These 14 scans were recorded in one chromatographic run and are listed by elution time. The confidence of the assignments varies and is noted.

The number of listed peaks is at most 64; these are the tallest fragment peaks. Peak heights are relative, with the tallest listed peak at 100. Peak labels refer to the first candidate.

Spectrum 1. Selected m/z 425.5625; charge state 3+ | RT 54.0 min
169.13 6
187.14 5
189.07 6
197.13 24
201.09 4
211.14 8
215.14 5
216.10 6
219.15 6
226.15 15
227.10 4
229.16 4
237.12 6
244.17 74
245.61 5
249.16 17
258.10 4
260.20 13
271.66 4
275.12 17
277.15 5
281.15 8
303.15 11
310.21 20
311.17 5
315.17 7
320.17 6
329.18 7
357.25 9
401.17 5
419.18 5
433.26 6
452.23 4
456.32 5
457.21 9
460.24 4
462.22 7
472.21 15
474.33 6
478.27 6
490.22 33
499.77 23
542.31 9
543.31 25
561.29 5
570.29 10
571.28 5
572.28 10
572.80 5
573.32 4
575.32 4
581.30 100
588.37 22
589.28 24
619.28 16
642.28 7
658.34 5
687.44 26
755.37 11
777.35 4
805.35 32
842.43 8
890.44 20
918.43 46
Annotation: 244.17 -> y2 | 357.25 -> y3 | 543.31 -> y5 | 658.34 -> y6 | 842.43 -> y8 | 499.77 -> y9++ | 581.30 -> y10++ | 277.15 -> b2 | 433.26 -> b3 | 918.43 -> b8 | 226.15 -> y2-H2O | 249.16 -> a2 | 890.44 -> a8
Ranked matches:
- LYRPSN(deam)GELPK (98%)
Chemical formula: C57H91N15O18; Calculated mass: 1273.6667 Da; Explained intensity: 42%; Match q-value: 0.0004; From protein: Heterodisulfide reductase subunit A (hdrA, O66715); Location: 147-157; Measured neutral mass: 1273.666 Da

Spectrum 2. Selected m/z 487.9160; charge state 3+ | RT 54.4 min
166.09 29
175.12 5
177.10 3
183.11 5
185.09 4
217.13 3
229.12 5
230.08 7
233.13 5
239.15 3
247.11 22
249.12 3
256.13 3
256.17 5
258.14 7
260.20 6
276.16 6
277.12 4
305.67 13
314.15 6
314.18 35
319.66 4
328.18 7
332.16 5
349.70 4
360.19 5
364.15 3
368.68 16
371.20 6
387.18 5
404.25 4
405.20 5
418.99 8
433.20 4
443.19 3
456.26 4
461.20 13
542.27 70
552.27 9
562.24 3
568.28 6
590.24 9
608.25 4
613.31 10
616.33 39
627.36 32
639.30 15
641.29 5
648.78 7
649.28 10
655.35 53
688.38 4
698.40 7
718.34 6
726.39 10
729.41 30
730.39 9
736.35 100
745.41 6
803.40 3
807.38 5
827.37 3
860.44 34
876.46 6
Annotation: 276.16 -> y2 | 405.20 -> y3 | 552.27 -> y4 | 639.30 -> y5 | 736.35 -> y6 | 368.68 -> y6++ | 807.38 -> y7 | 256.17 -> b2 | 371.20 -> b3 | 542.27 -> b5 | 655.35 -> b6 | 328.18 -> b6++ | 726.39 -> b7 | 258.14 -> y2-H2O | 387.18 -> y3-H2O | 718.34 -> y6-H2O | 239.15 -> b2-NH3 | 177.10 -> b3-H2O++ | 319.66 -> b6-NH3++ | 627.36 -> a6 | 698.40 -> a7 | 185.09 -> int. PS | 249.12 -> int. FE-CO | 277.12 -> int. FE | 314.15 -> int. PSF-H2O | 332.16 -> int. PSF | 461.20 -> int. PSFE | 590.24 -> int. PSFEE
Ranked matches:
- VRN(deam)GNIAPSFEEK (90%)
- VRNGN(deam)IAPSFEEK (5%)
Chemical formula: C63H100N18O22; Calculated mass: 1460.7260 Da; Explained intensity: 54%; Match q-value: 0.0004; From protein: Sulfide-quinone reductase (sqr, O67931); Location: 393-405; Measured neutral mass: 1460.726 Da

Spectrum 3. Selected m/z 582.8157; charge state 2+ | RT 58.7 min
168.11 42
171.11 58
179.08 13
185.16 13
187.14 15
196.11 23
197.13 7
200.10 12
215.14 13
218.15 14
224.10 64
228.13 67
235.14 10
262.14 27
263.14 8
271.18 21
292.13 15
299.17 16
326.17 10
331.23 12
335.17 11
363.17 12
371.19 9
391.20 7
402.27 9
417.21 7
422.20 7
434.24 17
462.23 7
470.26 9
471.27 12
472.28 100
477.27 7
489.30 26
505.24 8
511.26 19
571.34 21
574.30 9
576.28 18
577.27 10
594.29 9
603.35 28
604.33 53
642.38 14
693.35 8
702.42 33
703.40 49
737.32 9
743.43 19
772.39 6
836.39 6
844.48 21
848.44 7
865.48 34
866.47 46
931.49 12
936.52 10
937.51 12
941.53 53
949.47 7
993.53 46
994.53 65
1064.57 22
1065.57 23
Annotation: 218.15 -> y2 | 331.23 -> y3 | 402.27 -> y4 | 489.30 -> y5 | 604.33 -> y6 | 703.40 -> y7 | 866.47 -> y8 | 937.51 -> y9 | 994.53 -> y10 | 1065.57 -> y11 | 171.11 -> b2 | 228.13 -> b3 | 299.17 -> b4 | 462.23 -> b5 | 472.28 -> y5-NH3 | 848.44 -> y8-H2O | 271.18 -> a4 | 434.24 -> a5 | 574.30 -> precursor-NH3++ | 200.10 -> int. AGA | 235.14 -> int. YV-CO | 263.14 -> int. YV | 292.13 -> int. GAY | 363.17 -> int. AGAY | 391.20 -> int. GAYV
Ranked matches:
- VAGAYVN(deam)SALAK (98%)
Chemical formula: C52H85N13O17; Calculated mass: 1163.6186 Da; Explained intensity: 49%; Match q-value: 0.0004; From protein: Probable branched-chain-amino-acid aminotransferase (ilvE, O67733); Location: 161-172; Measured neutral mass: 1163.617 Da

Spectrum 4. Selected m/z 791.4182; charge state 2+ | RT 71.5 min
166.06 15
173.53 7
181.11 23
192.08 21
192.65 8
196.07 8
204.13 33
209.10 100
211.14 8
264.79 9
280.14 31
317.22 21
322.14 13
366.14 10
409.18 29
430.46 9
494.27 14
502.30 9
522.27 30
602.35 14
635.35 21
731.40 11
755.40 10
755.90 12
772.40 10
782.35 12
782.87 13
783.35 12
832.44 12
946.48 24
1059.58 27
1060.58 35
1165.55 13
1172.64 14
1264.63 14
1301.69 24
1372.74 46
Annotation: 204.13 -> y2 | 317.22 -> y3 | 602.35 -> y6 | 731.40 -> y7 | 832.44 -> y8 | 946.48 -> y9 | 1059.58 -> y10 | 1172.64 -> y11 | 1301.69 -> y12 | 1372.74 -> y13 | 755.40 -> y14++ | 209.10 -> b2 | 280.14 -> b3 | 409.18 -> b4 | 522.27 -> b5 | 635.35 -> b6 | 1165.55 -> b11 | 1264.63 -> b12 | 181.11 -> a2 | 494.27 -> a5 | 755.90 -> y14++ iso1 | 1060.58 -> y10 iso1
Ranked matches:
- AHAELINTEGEVIGK as its M+1 isotope (99%)
Chemical formula: C68H113N19O24; Calculated mass: 1579.8206 Da; Explained intensity: 77%; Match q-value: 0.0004; From protein: Superoxide dismutase [Cu-Zn] 2 (sodC2, O66602); Location: 25-39; Measured neutral mass: 1580.822 Da (M+1 peak)

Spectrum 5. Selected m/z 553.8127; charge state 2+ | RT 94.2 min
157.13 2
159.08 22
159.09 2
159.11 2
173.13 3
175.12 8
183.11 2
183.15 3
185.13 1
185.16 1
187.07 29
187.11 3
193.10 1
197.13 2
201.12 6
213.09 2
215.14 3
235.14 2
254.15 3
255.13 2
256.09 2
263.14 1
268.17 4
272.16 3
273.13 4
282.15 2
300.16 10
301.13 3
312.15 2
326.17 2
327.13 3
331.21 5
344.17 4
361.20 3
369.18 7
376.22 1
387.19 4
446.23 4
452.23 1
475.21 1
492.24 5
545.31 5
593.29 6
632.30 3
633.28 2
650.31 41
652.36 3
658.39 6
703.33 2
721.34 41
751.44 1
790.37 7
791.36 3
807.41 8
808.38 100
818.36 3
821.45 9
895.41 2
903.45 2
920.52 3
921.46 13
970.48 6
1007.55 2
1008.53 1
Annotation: 175.12 -> y1 | 331.21 -> y3 | 446.23 -> y4 | 545.31 -> y5 | 658.39 -> y6 | 821.45 -> y7 | 920.52 -> y8 | 1007.55 -> y9 | 187.11 -> b2 | 268.17 -> b3-H2O | 159.11 -> a2
Ranked matches:
- VSVYLVN(deam)GVR (90%)
Chemical formula: C50H83N13O15; Calculated mass: 1105.6132 Da; Explained intensity: 12%; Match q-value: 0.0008; From protein: RNA-binding protein Hfq (hfq, O66512); Location: 20-29; Measured neutral mass: 1105.611 Da

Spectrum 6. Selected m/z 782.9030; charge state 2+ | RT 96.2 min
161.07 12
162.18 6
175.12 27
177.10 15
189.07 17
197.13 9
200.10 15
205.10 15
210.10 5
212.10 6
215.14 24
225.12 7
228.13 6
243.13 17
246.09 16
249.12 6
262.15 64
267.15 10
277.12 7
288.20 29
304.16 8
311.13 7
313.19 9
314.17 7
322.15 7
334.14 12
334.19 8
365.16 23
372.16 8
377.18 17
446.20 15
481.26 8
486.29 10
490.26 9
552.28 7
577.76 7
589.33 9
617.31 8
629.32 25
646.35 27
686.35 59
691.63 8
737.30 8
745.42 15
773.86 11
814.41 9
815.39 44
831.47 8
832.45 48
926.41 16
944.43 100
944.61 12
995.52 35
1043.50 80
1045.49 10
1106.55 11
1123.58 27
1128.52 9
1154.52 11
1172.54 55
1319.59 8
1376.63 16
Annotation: 175.12 -> y1 | 262.15 -> y2 | 377.18 -> y3 | 490.26 -> y4 | 589.33 -> y5 | 646.35 -> y6 | 745.42 -> y7 | 832.45 -> y8 | 995.52 -> y9 | 1123.58 -> y10 | 243.13 -> b2 | 314.17 -> b3 | 629.32 -> y6-NH3 | 1106.55 -> y10-NH3 | 617.31 -> y11-H2O++ | 225.12 -> b2-H2O | 552.28 -> b5-H2O | 215.14 -> a2 | 313.19 -> int. LAQ
Ranked matches:
- ELAQQYSVGVLN(deam)SR (99%)
Chemical formula: C67H109N19O24; Calculated mass: 1563.7893 Da; Explained intensity: 34%; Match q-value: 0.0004; From protein: CobQ/CobB/MinD/ParA nucleotide binding domain-containing protein (aq_aa35, O66424); Location: 157-170; Measured neutral mass: 1563.791 Da

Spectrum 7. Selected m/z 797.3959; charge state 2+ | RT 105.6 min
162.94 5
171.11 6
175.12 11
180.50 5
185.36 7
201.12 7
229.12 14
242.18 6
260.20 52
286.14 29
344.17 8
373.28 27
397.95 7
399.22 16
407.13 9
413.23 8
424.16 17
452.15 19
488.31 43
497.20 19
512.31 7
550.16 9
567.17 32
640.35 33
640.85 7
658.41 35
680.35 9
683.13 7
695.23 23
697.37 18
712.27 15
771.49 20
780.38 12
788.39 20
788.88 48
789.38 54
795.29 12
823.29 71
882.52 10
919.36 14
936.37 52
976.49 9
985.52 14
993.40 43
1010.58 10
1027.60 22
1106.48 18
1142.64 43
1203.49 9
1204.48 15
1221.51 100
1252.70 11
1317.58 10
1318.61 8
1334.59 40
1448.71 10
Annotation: 260.20 -> y2 | 373.28 -> y3 | 488.31 -> y4 | 658.41 -> y6 | 771.49 -> y7 | 1027.60 -> y9 | 1142.64 -> y10 | 640.35 -> y11++ | 697.37 -> y12++ | 452.15 -> b4 | 567.17 -> b5 | 695.23 -> b6 | 823.29 -> b7 | 936.37 -> b8 | 993.40 -> b9 | 497.20 -> b9++ | 1106.48 -> b10 | 1221.51 -> b11 | 1334.59 -> b12 | 242.18 -> y2-H2O | 882.52 -> y8-NH3 | 1010.58 -> y9-NH3 | 919.36 -> b8-NH3 | 1203.49 -> b11-H2O | 1204.48 -> b11-NH3 | 1317.58 -> b12-NH3 | 424.16 -> a4 | 788.39 -> precursor-H2O++ | 788.88 -> precursor-NH3++ | 171.11 -> int. LG | 201.12 -> int. ID-CO | 229.12 -> int. ID | 286.14 -> int. GID | 399.22 -> int. LGID | 789.38 -> precursor-NH3++ iso1
Ranked matches:
- (fo)-GDNHDQQLGIDIIK (70%)
Measured neutral mass: 1592.777 Da

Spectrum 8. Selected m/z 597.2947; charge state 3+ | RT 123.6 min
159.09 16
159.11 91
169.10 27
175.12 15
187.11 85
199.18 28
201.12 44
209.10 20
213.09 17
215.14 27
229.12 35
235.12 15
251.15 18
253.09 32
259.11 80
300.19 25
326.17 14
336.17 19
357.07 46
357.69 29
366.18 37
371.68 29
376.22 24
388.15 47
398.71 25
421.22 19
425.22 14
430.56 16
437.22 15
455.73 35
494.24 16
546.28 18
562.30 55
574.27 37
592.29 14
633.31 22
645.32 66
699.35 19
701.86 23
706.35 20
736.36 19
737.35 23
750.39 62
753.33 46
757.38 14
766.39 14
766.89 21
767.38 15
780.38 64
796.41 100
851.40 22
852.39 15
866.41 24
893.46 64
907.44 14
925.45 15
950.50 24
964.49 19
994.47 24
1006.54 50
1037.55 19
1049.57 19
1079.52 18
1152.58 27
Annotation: 376.22 -> y4 | 562.30 -> y5 | 699.35 -> y6 | 796.41 -> y7 | 398.71 -> y7++ | 1037.55 -> y9 | 1152.58 -> y10 | 645.32 -> y11++ | 701.86 -> y12++ | 766.39 -> y13++ | 259.11 -> b2 | 388.15 -> b3 | 753.33 -> b6 | 866.41 -> b7 | 994.47 -> b8 | 907.44 -> y8-NH3 | 757.38 -> y13-H2O++ | 366.18 -> int. LHD | 494.24 -> int. HDLQ | 159.09 -> W immonium | 766.89 -> y13++ iso1
Ranked matches:
- (fo)-MVELHDLQPHWGATK (75%)
Measured neutral mass: 1788.862 Da

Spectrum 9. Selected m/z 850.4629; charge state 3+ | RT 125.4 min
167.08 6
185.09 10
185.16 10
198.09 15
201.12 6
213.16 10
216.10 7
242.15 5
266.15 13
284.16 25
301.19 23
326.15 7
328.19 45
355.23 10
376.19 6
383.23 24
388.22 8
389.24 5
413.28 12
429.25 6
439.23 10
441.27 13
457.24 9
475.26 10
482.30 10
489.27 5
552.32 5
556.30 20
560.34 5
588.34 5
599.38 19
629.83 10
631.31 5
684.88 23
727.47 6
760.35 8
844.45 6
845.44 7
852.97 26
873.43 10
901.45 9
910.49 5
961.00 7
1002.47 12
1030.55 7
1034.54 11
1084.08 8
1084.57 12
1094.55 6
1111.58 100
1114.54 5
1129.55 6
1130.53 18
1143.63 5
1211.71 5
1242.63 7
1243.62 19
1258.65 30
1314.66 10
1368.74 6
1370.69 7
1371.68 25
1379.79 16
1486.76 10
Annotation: 389.24 -> y3 | 599.38 -> y5 | 727.47 -> y6 | 1211.71 -> y10 | 1379.79 -> y12 | 852.97 -> y15++ | 910.49 -> y16++ | 961.00 -> y17++ | 1034.54 -> y18++ | 1084.08 -> y19++ | 185.09 -> b2 | 284.16 -> b3 | 383.23 -> b4 | 482.30 -> b5 | 845.44 -> b8 | 355.23 -> y6-H2O++ | 167.08 -> b2-H2O | 266.15 -> b3-H2O | 844.45 -> precursor-H2O+++ | 326.15 -> int. PNN | 1084.57 -> y19++ iso1
Ranked matches:
- PSVVVFTDPNNPANEQIKPILEK (90%)
Chemical formula: C115H185N29O36; Calculated mass: 2548.3537 Da; Explained intensity: 29%; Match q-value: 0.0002; From protein: Thioredoxin domain-containing protein (aq_419, O66735); Location: 23-45; Measured neutral mass: 2548.367 Da

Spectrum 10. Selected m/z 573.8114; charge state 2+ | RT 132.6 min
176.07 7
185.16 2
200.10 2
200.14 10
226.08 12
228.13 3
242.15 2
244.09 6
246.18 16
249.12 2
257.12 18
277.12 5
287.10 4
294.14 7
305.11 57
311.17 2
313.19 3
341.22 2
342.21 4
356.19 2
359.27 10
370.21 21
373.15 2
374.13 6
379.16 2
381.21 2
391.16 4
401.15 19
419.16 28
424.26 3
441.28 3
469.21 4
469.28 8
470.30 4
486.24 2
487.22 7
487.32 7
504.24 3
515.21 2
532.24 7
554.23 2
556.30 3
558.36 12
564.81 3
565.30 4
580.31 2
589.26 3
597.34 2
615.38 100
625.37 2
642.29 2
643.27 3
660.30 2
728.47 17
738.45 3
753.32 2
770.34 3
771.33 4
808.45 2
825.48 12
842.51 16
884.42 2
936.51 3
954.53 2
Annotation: 246.18 -> y2 | 359.27 -> y3 | 487.32 -> y4 | 558.36 -> y5 | 615.38 -> y6 | 728.47 -> y7 | 842.51 -> y8 | 176.07 -> b1 | 305.11 -> b2 | 419.16 -> b3 | 532.24 -> b4 | 589.26 -> b5 | 660.30 -> b6 | 470.30 -> y4-NH3 | 825.48 -> y8-NH3 | 954.53 -> y9-NH3 | 287.10 -> b2-H2O | 401.15 -> b3-H2O | 515.21 -> b4-NH3 | 642.29 -> b6-H2O | 643.27 -> b6-NH3 | 770.34 -> b7-H2O | 771.33 -> b7-NH3 | 884.42 -> b8-NH3 | 277.12 -> a2 | 391.16 -> a3 | 504.24 -> a4 | 564.81 -> precursor-H2O++ | 565.30 -> precursor-NH3++ | 200.10 -> int. AQ | 200.14 -> int. NI-CO | 226.08 -> int. EN-H2O | 228.13 -> int. NI | 242.15 -> int. QL | 244.09 -> int. EN | 257.12 -> int. GAQ | 313.19 -> int. AQL | 341.22 -> int. QLV | 356.19 -> int. NIGA | 370.21 -> int. IGAQ
Ranked matches:
- (fo)-FENIGAQLVK (70%)
Measured neutral mass: 1145.608 Da

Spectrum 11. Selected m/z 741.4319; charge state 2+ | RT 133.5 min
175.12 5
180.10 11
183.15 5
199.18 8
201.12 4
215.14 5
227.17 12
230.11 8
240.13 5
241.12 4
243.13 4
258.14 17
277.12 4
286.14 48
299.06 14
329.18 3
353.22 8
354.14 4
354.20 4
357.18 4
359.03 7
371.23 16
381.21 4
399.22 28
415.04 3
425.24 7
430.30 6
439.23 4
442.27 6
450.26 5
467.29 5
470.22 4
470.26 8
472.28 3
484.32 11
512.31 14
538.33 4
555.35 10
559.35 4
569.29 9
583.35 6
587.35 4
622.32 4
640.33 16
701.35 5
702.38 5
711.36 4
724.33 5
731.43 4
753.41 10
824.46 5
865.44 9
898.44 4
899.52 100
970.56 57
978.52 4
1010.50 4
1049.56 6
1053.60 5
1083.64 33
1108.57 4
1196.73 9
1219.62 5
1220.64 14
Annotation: 430.30 -> y4 | 559.35 -> y5 | 731.43 -> y7 | 899.52 -> y9 | 450.26 -> y9++ | 970.56 -> y10 | 1083.64 -> y11 | 1196.73 -> y12 | 286.14 -> b3 | 399.22 -> b4 | 512.31 -> b5 | 583.35 -> b6 | 381.21 -> b4-H2O | 258.14 -> a3 | 371.23 -> a4 | 484.32 -> a5 | 199.18 -> int. IL-CO | 227.17 -> int. IL | 240.13 -> int. APA | 353.22 -> int. LAPA | 569.29 -> int. PATAEV
Ranked matches:
- N(deam)GILLAPATAEVALK (98%)
Chemical formula: C67H116N16O21; Calculated mass: 1480.8501 Da; Explained intensity: 61%; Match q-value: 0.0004; From protein: FAD dependent oxidoreductase domain-containing protein (aq_707, O66924); Location: 318-332; Measured neutral mass: 1480.849 Da

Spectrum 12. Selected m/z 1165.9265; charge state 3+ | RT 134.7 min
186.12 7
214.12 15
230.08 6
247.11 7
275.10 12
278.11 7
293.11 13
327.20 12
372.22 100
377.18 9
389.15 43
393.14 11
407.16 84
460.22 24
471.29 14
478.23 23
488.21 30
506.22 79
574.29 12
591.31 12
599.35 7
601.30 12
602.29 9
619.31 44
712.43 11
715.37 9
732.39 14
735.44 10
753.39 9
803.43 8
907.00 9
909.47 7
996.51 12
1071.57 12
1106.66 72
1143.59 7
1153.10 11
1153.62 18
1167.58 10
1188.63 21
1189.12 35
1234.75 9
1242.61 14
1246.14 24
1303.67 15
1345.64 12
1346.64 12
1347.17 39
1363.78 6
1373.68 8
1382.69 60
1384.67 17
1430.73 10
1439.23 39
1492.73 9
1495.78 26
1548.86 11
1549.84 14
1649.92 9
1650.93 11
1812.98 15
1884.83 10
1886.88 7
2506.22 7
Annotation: 372.22 -> y4 | 471.29 -> y5 | 599.35 -> y6 | 712.43 -> y7 | 1106.66 -> y11 | 1234.75 -> y12 | 1363.78 -> y13 | 1548.86 -> y15 | 1649.92 -> y16 | 1812.98 -> y17 | 907.00 -> y17++ | 1071.57 -> y20++ | 1153.10 -> y21++ | 1188.63 -> y22++ | 1246.14 -> y23++ | 1303.67 -> y24++ | 1347.17 -> y25++ | 1382.69 -> y26++ | 1439.23 -> y27++ | 1495.78 -> y28++ | 293.11 -> b2 | 407.16 -> b3 | 506.22 -> b4 | 619.31 -> b5 | 732.39 -> b6 | 803.43 -> b7 | 1373.68 -> y26-H2O++ | 1430.73 -> y27-NH3++ | 275.10 -> b2-H2O | 389.15 -> b3-H2O | 488.21 -> b4-H2O | 601.30 -> b5-H2O | 602.29 -> b5-NH3 | 715.37 -> b6-NH3 | 478.23 -> a4 | 591.31 -> a5 | 186.12 -> int. NV-CO | 214.12 -> int. NV | 278.11 -> int. YN | 327.20 -> int. NVI | 377.18 -> int. YNV | 1189.12 -> y22++ iso1 | 1650.93 -> y16 iso1
Ranked matches:
- EYNVIIASDN(deam)AYSEIYTGQEKPPSILQVPGAK (98%)
Chemical formula: C157H243N37O53; Calculated mass: 3494.7457 Da; Explained intensity: 81%; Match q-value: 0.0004; From protein: LL-diaminopimelate aminotransferase (dapL, O66630); Location: 197-228; Measured neutral mass: 3494.758 Da

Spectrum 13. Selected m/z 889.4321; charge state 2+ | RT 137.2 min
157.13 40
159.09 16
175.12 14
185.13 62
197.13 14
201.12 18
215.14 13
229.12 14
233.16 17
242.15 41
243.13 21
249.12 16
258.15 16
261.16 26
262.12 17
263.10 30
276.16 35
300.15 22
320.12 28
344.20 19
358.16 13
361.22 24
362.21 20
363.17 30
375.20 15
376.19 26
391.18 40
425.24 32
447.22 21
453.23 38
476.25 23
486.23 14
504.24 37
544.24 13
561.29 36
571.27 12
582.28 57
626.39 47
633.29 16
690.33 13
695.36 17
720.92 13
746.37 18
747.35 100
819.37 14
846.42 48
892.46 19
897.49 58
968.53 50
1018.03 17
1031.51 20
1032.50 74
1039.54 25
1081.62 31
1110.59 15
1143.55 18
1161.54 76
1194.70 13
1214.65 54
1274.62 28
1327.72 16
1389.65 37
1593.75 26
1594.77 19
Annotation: 276.16 -> y2 | 391.18 -> y3 | 561.29 -> y5 | 690.33 -> y6 | 747.35 -> y7 | 846.42 -> y8 | 1032.50 -> y9 | 1161.54 -> y10 | 1389.65 -> y12 | 1593.75 -> y14 | 185.13 -> b2 | 242.15 -> b3 | 504.24 -> b5 | 746.37 -> b7 | 1031.51 -> b9 | 1274.62 -> b12 | 258.15 -> y2-H2O | 486.23 -> b5-H2O | 157.13 -> a2 | 476.25 -> a5 | 201.12 -> int. DI-CO | 215.14 -> int. IE-CO | 229.12 -> int. DI | 243.13 -> int. IE | 263.10 -> int. FD | 300.15 -> int. EGI | 320.12 -> int. GFD | 358.16 -> int. DIE | 376.19 -> int. FDI | 544.24 -> int. DIEW | 159.09 -> W immonium
Ranked matches:
- IAGFDIEWVGEGIN(deam)EK (99%)
Chemical formula: C81H120N18O27; Calculated mass: 1776.8570 Da; Explained intensity: 55%; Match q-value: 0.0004; From protein: GDP-mannose 4,6-dehydratase (rfbD, O67175); Location: 263-278; Measured neutral mass: 1776.850 Da

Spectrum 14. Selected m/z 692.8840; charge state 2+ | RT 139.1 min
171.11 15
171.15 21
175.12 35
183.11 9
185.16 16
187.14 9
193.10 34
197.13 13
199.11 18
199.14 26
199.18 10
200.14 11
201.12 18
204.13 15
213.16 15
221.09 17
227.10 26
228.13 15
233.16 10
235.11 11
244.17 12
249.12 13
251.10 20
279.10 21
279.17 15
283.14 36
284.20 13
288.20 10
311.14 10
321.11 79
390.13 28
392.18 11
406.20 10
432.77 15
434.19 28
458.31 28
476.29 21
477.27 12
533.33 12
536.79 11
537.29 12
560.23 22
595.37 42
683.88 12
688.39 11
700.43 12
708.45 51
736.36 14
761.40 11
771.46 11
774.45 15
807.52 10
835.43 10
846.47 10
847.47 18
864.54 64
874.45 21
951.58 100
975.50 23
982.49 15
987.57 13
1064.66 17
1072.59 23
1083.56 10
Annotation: 175.12 -> y1 | 288.20 -> y2 | 458.31 -> y4 | 595.37 -> y5 | 708.45 -> y6 | 807.52 -> y7 | 864.54 -> y8 | 432.77 -> y8++ | 951.58 -> y9 | 476.29 -> y9++ | 1064.66 -> y10 | 321.11 -> b2 | 434.19 -> b3 | 560.23 -> b5-H2O | 406.20 -> a3 | 683.88 -> precursor-H2O++ | 171.11 -> int. GL | 183.11 -> int. LS-H2O | 185.16 -> int. VL-CO | 201.12 -> int. LS | 213.16 -> int. VL | 284.20 -> int. GLL
Ranked matches:
- (fo)-YELSGVLHGLLR (85%)
Chemical formula: C63H101N17O18; Calculated mass: 1383.7510 Da; Explained intensity: 49%; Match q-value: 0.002; From protein: Threonine--tRNA ligase (thrS, O67583); Location: 366-377; Measured neutral mass: 1383.753 Da

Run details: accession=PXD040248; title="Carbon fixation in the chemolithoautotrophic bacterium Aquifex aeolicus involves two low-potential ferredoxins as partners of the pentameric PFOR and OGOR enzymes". In terms of species, the sample is from Aquifex aeolicus. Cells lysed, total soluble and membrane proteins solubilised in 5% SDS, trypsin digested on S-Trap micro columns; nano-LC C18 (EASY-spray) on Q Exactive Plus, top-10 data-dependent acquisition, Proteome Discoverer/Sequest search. Conditions of this sample: strain: VF5; material: cells; medium: SME mineral medium with thiosulfate under H2/CO2; time: late exponential phase; extract: total protein extract (5% SDS), S-Trap digestion. Enzymatic digestion was performed using trypsin. Acquired with HCD fragmentation.